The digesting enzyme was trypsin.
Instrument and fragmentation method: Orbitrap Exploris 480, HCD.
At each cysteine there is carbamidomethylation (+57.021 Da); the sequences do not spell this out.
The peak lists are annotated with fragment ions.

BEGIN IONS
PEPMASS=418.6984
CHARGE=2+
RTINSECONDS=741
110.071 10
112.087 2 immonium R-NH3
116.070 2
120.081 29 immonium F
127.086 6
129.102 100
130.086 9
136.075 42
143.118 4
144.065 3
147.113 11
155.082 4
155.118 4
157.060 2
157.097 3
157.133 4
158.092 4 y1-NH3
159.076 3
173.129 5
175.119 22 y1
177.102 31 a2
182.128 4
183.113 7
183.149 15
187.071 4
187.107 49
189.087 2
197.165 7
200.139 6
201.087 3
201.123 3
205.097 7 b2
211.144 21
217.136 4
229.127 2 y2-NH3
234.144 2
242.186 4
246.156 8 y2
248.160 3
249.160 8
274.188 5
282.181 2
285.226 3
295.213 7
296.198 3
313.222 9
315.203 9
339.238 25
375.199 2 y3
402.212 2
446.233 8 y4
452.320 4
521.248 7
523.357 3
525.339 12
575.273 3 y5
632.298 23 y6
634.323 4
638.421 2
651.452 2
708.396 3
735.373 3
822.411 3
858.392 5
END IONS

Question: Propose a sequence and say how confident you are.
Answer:
1. GFGEAEAR	0.99

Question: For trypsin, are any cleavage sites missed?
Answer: There are none.